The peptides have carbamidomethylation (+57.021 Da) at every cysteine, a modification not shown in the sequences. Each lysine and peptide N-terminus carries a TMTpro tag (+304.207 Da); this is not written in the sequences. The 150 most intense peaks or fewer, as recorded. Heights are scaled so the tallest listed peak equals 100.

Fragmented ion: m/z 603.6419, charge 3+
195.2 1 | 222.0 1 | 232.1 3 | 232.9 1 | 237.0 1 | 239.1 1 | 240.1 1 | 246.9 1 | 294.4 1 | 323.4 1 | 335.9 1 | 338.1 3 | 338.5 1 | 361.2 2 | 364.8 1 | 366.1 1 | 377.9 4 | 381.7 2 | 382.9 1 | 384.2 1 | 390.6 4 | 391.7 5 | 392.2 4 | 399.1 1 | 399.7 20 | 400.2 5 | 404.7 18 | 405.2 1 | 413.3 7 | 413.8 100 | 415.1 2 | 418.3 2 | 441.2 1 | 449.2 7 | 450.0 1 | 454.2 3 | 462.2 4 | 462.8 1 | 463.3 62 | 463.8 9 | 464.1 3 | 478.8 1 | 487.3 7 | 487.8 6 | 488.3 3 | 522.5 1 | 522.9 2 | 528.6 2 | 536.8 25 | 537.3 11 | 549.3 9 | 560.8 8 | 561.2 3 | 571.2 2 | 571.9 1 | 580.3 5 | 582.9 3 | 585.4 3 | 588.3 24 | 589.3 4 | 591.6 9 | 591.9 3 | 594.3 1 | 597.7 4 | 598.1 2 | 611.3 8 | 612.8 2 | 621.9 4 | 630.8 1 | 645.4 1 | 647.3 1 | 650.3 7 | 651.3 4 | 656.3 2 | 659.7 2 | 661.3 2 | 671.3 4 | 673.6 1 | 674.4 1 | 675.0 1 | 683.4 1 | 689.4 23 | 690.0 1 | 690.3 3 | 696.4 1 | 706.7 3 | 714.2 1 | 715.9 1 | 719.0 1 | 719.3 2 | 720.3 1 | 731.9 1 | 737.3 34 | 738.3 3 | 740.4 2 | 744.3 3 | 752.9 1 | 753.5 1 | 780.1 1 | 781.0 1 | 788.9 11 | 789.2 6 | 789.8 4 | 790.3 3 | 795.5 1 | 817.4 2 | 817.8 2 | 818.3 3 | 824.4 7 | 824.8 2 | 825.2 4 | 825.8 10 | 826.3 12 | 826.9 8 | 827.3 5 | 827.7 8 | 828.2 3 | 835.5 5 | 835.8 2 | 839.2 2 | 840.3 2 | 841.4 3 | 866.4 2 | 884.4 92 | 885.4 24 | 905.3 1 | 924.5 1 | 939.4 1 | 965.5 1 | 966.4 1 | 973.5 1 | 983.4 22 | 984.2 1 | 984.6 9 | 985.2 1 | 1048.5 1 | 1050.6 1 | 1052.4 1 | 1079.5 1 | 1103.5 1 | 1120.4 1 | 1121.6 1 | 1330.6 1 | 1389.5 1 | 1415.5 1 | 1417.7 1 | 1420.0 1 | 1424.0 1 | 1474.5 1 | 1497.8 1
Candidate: PGETHVFSTSTGER
Certainty: 0.99
Formula: C71[13C]7H122N20[15N]2O27; Precursor error: +0.7 ppm; Intensity explained: 61%; Backbone bonds with an ion: 10 of 13; Stretches of unproven order: P1-E3, G12-E13
Assigned peaks:
* 361.2 = y3
* 404.7 = b5-H2O^2
* 413.8 = b5^2
* 462.2 = y4
* 463.3 = b6^2
* 536.8 = b7^2
* 549.3 = y5
* 560.8 = y10^2
* 580.3 = b8^2
* 588.3 = b3
* 589.3 = b3 M+1
* 611.3 = y11^2
* 650.3 = y6
* 651.3 = y6 M+1
* 671.3 = b4-H2O
* 689.4 = b4
* 737.3 = y7
* 738.3 = y7 M+1
* 744.3 = b12-H2O^2
* 817.8 = b13^2
* 826.3 = b5
* 866.4 = y8-H2O
* 884.4 = y8
* 885.4 = y8 M+1
* 983.4 = y9

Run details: Sample organism: Streptomyces formicae. Experimental condition: material: whole-cell biomass; medium: SFM agar; time: 5 days growth. Digest: trypsin. For these measurements the instrument was Orbitrap Eclipse and fragmentation was done by CID. Fragment masses are of low resolution, good to about 0.5 m/z.